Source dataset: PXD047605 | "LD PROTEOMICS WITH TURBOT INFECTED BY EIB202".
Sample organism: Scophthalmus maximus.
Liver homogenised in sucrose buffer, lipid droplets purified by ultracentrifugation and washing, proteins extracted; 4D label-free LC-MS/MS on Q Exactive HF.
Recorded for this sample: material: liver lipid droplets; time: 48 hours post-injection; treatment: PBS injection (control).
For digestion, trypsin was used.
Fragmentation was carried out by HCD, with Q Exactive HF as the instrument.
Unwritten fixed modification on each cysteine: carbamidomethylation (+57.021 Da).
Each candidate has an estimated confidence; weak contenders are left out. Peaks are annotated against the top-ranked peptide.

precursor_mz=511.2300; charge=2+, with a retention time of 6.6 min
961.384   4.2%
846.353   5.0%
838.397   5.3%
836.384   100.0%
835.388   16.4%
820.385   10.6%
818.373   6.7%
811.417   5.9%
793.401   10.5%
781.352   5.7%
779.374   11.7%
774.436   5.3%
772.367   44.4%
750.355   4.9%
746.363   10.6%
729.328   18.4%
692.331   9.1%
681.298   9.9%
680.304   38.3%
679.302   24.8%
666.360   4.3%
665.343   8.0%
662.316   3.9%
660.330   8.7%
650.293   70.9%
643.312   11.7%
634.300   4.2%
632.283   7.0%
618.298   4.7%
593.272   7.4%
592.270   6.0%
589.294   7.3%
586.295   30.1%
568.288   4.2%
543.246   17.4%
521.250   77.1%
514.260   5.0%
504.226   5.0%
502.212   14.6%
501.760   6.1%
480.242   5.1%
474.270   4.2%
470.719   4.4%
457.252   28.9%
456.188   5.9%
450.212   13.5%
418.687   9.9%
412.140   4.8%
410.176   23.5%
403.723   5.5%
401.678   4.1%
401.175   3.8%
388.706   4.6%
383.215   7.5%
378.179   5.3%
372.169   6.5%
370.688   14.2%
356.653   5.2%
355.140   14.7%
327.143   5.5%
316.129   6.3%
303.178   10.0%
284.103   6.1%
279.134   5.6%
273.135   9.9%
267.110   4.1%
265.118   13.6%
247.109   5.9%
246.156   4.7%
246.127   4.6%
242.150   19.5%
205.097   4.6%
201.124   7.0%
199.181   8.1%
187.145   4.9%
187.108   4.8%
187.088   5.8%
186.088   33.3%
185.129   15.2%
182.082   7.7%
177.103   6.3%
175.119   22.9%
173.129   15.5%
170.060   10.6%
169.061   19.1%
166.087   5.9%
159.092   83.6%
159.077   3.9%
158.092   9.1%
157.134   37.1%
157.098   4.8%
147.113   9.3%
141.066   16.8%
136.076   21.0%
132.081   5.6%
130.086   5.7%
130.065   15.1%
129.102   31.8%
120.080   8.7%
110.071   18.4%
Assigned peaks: 175.119 is y1, 303.178 is y2, 450.212 is y3, 521.250 is y4, 650.293 is y5, 418.687 is y6++, 186.088 is b2, 372.169 is b3, 457.252 is y4-CH4SO, 504.226 is y4-NH3, 586.295 is y5-CH4SO, 632.283 is y5-H2O, 410.176 is y6-NH3++, 169.061 is b2-NH3, 355.140 is b3-NH3, 158.092 is a2, 159.092 is immonium W
Top candidate: ANWEAM[+15.9949]QR, 0.99
Mods: oxidation on M6
Chemical formula: C42H64N14O14S
Precursor mass error: +0.7 ppm
Matched intensity: 34%
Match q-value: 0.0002
Observed mass: 1020.445 Da